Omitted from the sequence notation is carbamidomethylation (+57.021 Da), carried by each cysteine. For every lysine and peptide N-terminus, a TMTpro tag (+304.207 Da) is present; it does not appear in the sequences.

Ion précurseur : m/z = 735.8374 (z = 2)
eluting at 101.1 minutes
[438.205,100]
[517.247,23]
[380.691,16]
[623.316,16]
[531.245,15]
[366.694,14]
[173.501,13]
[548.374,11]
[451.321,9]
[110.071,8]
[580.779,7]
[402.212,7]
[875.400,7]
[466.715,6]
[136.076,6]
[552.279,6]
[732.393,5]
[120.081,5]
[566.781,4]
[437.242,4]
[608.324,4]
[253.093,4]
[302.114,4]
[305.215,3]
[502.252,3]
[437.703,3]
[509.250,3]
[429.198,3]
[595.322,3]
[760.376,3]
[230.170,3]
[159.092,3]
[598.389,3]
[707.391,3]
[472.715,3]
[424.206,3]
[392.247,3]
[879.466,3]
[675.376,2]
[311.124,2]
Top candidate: SCAHDWVYE (prob. 0.99)
Mods: only the fixed ones | Precursor error: +2.2 ppm | Bonds covered: 7 of 8 | Precursor neutral mass: 1469.660 Da | Order not shown by the fragments: Y8-E9
Fragment annotation:
311.124: y2
392.247: b1
552.279: b2
623.316: b3
760.376: b4
380.691: b4 2+
875.400: b5
438.205: b5 2+
531.245: b6 2+
580.779: b7 2+
429.198: b5-H2O 2+
595.322: a3
253.093: int HD
302.114: int DW
110.071: imm H
136.076: imm Y
159.092: imm W
305.215: cleaved tag

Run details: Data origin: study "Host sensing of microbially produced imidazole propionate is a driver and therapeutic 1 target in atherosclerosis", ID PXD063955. Biological source: Mus musculus. The peptides result from digestion with trypsin. The fragmentation method was HCD, and the measurements were made on Orbitrap Fusion.